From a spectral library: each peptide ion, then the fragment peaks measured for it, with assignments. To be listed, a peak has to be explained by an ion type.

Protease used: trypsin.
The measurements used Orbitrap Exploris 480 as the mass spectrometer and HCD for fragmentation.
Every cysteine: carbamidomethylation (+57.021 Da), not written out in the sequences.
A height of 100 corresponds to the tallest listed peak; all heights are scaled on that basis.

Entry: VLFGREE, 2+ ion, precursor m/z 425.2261
120.081 <11> Imm-F
185.164 <49> a2
213.159 <12> b2
259.093 <2> y2-H2O
319.150 <2> y5++
361.199 <3> int(FGR)
416.177 <3> y3-NH3
433.203 <1> y3
490.225 <21> y4
619.283 <1> y5-H2O
620.266 <2> y5-NH3
637.293 <100> y5
750.377 <24> y6
Reliability: confident

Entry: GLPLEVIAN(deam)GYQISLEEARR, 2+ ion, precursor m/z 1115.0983
136.075 <4> Imm-Y
143.117 <5> a2
171.112 <5> b2
175.119 <14> y1
211.144 <3> int(LP)
242.150 <5> int(QI)
268.165 <11> b3
284.196 <4> int(VIA)
340.185 <9> int(PLE)
402.256 <4> y3
439.253 <8> int(PLEV)
510.292 <8> b5
531.298 <4> y4
609.360 <14> b6
660.343 <8> y5
661.345 <100> y11++
718.856 <6> y12++
722.449 <5> b7
860.452 <7> y7
908.505 <10> b9
1030.041 <9> y18++
1106.089 <7> p-H2O++
1106.596 <11> p-H2O++ isotope
1304.665 <4> y11-NH3
1321.684 <44> y11
1419.688 <6> y12-NH3
1436.700 <8> y12
1490.713 <6> y13-NH3
1507.740 <4> y13
1603.802 <5> y14-NH3
Reliability: confident